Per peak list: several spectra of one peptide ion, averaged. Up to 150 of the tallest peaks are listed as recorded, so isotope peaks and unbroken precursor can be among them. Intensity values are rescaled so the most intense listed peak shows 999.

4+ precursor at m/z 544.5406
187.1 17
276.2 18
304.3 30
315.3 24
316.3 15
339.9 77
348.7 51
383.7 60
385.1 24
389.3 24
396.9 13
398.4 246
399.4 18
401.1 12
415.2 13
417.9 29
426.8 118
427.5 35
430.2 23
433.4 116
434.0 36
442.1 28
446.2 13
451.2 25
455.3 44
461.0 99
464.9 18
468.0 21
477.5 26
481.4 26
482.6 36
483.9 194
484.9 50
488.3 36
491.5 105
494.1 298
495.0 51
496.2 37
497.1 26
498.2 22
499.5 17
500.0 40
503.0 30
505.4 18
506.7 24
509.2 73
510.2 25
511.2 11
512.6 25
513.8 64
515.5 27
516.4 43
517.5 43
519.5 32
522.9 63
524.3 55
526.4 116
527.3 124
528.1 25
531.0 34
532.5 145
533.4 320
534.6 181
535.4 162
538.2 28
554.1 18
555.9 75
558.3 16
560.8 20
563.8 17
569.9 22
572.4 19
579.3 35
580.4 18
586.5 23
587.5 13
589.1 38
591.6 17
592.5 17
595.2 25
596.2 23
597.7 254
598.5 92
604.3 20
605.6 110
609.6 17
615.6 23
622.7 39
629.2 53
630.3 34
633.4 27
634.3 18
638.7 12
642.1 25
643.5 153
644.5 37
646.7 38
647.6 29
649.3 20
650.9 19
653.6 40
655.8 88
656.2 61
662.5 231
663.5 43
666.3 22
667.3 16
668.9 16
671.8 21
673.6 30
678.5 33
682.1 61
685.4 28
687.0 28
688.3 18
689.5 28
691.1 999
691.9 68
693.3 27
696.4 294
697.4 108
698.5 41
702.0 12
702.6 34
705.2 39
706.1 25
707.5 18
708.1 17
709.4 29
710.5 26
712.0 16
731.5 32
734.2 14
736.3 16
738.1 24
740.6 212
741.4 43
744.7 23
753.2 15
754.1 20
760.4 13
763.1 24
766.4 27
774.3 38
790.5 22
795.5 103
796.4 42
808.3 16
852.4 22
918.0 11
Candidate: RPELTVVGEEVTVHPVEER, very strong
Modifications: none; Elemental formula: C94H155N27O32; Backbone bonds with an ion: 10 of 18; Protein match: Exosome complex component rrp45 (rrp45, O74918); Protein positions: 163-181
Ion assignments: 691.1 y12²⁺, 533.4 y9²⁺, 494.1 y13³⁺, 696.4 b6 or b13-H2O²⁺, 398.4 b7²⁺, 662.5 y11²⁺, 740.6 y13²⁺, 483.9 y8²⁺, 532.5 y4, 527.3 y14³⁺, 426.8 b8²⁺, 433.4 y3, 605.6 b11²⁺, 491.5 b9²⁺, 795.5 b7, 796.4 b7 M+1, 304.3 y2

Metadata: The sample comes from Schizosaccharomyces pombe. Precursors were fragmented using CID. Fragments were measured at unit resolution, so match them within 0.5 m/z.